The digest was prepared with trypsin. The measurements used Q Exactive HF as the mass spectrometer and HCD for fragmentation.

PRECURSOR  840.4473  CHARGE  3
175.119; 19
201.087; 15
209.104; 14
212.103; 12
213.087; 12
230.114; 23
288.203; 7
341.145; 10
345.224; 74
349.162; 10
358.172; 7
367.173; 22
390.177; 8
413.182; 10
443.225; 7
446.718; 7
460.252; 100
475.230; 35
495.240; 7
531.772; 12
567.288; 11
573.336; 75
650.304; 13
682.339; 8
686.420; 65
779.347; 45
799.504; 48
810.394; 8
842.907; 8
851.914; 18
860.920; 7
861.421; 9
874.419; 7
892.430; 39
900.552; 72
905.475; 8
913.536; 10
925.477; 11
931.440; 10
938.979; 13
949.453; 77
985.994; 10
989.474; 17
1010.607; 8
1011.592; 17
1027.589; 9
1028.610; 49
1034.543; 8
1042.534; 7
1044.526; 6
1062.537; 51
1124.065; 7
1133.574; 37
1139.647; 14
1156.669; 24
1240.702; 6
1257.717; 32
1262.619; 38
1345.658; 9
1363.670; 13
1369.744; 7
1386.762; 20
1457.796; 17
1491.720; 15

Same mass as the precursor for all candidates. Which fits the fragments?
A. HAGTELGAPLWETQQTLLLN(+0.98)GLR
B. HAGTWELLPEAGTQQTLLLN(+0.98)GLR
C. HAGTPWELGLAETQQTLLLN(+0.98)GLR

Choice C, HAGTPWELGLAETQQTLLLN(+0.98)GLR.

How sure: secure
Matched peaks: 175.119 -> y1+ | 201.087 -> int AE | 209.104 -> b2+ | 212.103 -> int TQ-H2O | 230.114 -> int TQ | 288.203 -> y2+ | 345.224 -> y3+ | 349.162 -> b4-H2O+ | 358.172 -> int TQQ | 367.173 -> b4+ | 390.177 -> b7++ | 413.182 -> int PWE | 443.225 -> y4-NH3+ | 446.718 -> b8++ | 460.252 -> y4+ | 475.230 -> b9++ | 531.772 -> b10++ | 567.288 -> b11++ | 573.336 -> y5+ | 650.304 -> b6+ | 682.339 -> b13++ | 686.420 -> y6+ | 779.347 -> b7+ | 799.504 -> y7+ | 810.394 -> b15++ | 851.914 -> b16-H2O++ | 860.920 -> b16++ | 861.421 -> b16++ isotope | 874.419 -> b8-H2O+ | 892.430 -> b8+ | 900.552 -> y8+ | 931.440 -> b9-H2O+ | 949.453 -> b9+ | 1010.607 -> y9-H2O+ | 1011.592 -> y9-NH3+ | 1028.610 -> y9+ | 1034.543 -> a10+ | 1044.526 -> b10-H2O+ | 1062.537 -> b10+ | 1133.574 -> b11+ | 1139.647 -> y10-NH3+ | 1156.669 -> y10+ | 1257.717 -> y11+ | 1262.619 -> b12+ | 1345.658 -> b13-H2O+ | 1363.670 -> b13+ | 1369.744 -> y12-NH3+ | 1386.762 -> y12+ | 1457.796 -> y13+ | 1491.720 -> b14+